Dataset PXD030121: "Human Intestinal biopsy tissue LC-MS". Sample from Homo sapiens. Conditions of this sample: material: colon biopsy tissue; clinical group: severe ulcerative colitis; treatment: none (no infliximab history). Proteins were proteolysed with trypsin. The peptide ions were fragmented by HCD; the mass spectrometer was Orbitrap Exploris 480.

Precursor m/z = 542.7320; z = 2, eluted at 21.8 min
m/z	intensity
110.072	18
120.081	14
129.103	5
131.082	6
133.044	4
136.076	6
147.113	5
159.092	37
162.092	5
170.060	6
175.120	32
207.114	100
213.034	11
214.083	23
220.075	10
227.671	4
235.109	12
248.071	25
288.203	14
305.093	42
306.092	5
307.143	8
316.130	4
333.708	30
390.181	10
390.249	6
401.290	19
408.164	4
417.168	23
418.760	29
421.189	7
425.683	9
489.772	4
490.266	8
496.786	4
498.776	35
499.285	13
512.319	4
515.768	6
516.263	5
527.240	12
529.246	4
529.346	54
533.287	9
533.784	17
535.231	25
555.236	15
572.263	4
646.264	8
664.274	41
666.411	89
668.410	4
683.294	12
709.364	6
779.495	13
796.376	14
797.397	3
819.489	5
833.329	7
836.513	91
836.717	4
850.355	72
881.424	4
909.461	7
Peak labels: 147.11 [y1], 307.14 [y2], 535.23 [y4], 850.36 [y6], 425.68 [y6^2], 235.11 [b2], 421.19 [b3], 664.27 [b5], 129.10 [y1-H2O], 833.33 [y6-NH3], 417.17 [y6-NH3^2], 646.26 [b5-H2O], 207.11 [a2], 120.08 [immonium F], 133.04 [immonium C(cam)], 159.09 [immonium W]
Sequence: SFWENNC[+57.0215]K
How sure: almost certain
Mods: carbamidomethylation on C7; Chemical formula: C47H65N13O15S; Calculated mass: 1083.4444 Da; Error: +4.7 ppm; Intensity explained: 33%; Backbone bonds with an ion: 6 of 7; Observed mass: 1083.449 Da
Probable co-eluting peptide: SC[+57.0215]GLHQLLR (2+), giving 175.12 [y1], 248.07 [b2], 288.20 [y2], 305.09 [b3], 401.29 [y3], 529.35 [y4], 555.24 [b5], 666.41 [y5], 683.29 [b6], 779.50 [y6], 796.38 [b7], 836.51 [y7], 909.46 [b8]